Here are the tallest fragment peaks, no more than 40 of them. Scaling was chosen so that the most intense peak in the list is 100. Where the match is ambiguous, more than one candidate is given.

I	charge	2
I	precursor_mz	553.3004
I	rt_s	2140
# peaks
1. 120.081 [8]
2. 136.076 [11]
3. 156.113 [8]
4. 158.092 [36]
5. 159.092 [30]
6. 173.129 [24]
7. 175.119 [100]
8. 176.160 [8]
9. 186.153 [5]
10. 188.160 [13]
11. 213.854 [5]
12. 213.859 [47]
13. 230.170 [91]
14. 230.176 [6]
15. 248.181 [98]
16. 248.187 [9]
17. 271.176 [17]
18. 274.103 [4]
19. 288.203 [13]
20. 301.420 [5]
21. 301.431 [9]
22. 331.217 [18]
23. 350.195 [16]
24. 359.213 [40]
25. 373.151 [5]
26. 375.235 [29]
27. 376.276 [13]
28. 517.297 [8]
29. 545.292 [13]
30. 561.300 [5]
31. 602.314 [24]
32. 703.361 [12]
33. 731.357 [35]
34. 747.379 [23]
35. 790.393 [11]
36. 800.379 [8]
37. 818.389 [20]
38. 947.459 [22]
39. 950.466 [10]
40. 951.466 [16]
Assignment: (+229.16)-EWGESLR
Match confidence: probable, 90%
Other possibilities: none found
Precursor mass error: +8.7 ppm | Cleavages seen: 6 of 6 | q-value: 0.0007 | Precursor neutral mass: 1104.586 Da
Fragment annotation:
mz,ion
158.092,y1-NH3
159.092,W immonium
175.119,y1
230.170,cleaved tag
271.176,y2-NH3
274.103,int. GES
288.203,y2
331.217,a1
359.213,b1
373.151,int. WGE
375.235,y3
517.297,a2
545.292,b2
561.300,y5
602.314,b3
703.361,a4
731.357,b4
747.379,y6
790.393,a5
800.379,b5-H2O
818.389,b5

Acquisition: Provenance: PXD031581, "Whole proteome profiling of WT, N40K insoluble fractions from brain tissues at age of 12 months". The biological source of the sample is Mus musculus. Peptides were generated by digestion with trypsin. Acquired on Q Exactive HF with HCD.